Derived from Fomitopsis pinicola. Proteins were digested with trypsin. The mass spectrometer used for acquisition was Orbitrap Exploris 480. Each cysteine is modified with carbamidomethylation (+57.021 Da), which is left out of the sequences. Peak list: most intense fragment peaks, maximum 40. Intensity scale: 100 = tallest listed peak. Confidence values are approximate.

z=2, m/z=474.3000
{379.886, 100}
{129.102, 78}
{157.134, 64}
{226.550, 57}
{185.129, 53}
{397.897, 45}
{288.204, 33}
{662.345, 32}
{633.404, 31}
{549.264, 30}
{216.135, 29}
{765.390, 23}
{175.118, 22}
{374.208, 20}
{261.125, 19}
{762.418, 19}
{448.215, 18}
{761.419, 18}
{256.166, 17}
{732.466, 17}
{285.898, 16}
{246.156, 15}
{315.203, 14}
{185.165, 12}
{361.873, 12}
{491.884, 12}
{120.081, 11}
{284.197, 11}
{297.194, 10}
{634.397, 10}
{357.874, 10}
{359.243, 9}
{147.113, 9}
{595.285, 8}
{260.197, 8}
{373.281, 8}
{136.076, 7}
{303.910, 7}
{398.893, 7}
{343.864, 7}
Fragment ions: 147.11 (y1), 260.20 (y2), 373.28 (y3), 633.40 (y5), 732.47 (y6), 216.14 (b2), 315.20 (b3), 129.10 (y1-H2O), 297.19 (b3-H2O), 136.08 (Imm-Y)
Hits:
  SKVPYILK (confidence 0.90)
Elemental formula: C46H78N10O11
Calculated monoisotopic mass: 946.5852 Da
Precursor mass error: +0.3 ppm
Matched intensity: 23%
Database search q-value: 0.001
Residues whose order the peaks leave open: S1-K2, P4-Y5
Likely interfering peptide: ALVLTGSER [z=2] - 175.12 (y1), 185.13 (b2), 284.20 (b3), 448.22 (y4), 549.26 (y5), 662.35 (y6), 761.42 (y7)